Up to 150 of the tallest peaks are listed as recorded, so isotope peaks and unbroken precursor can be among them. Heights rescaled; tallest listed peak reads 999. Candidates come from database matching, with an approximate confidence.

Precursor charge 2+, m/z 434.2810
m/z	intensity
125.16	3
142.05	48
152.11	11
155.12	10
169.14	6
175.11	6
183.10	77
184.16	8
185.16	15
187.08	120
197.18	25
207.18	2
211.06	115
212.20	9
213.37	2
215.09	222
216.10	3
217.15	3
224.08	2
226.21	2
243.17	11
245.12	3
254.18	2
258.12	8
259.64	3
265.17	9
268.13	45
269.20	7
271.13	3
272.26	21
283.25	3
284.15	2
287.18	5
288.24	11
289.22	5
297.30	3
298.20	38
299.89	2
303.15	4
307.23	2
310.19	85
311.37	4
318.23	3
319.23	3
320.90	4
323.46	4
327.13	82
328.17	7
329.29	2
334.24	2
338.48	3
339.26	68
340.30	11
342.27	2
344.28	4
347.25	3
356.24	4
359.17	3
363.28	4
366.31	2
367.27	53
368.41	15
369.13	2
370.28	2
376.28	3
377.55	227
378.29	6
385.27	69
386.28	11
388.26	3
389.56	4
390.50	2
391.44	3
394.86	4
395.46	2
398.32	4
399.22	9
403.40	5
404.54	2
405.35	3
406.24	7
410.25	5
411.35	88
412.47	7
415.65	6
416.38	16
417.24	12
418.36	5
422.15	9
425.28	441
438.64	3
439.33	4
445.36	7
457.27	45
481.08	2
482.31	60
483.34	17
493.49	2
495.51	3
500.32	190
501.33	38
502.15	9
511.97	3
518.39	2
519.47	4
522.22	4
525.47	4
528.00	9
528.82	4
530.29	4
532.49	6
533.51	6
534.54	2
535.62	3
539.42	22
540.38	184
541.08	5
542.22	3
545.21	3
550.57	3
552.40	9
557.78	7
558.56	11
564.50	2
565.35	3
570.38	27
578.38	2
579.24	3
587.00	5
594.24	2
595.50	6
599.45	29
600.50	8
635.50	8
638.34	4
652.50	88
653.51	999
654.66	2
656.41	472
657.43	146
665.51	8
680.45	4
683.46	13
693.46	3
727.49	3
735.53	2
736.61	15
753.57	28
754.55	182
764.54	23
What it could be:
#1 ITLELLR[Label:13C(6)15N(4)], 99%
Chemical formula: C33[13C]6H72N6[15N]4O11; Explained intensity: 51%; Cleavages seen: 5 of 6; Observed mass: 866.547 Da
Ions assigned: 187.08 [a2], 197.18 [b2-H2O], 215.09 [b2], 298.20 [y2], 310.19 [b3-H2O], 327.13 [y5++], 411.35 [y3], 412.47 [y3 13C], 425.28 [precursor-H2O++], 457.27 [b4], 540.38 [y4], 570.38 [b5], 653.51 [y5], 654.66 [y5 13C], 754.55 [y6]

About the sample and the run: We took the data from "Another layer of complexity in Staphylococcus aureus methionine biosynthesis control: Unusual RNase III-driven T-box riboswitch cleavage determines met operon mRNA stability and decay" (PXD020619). Organism of origin: Staphylococcus aureus subsp. aureus str. Newman. Proteins were digested with trypsin. Spectra were acquired by CID fragmentation. The fragment scans are low resolution (about ±0.5 m/z).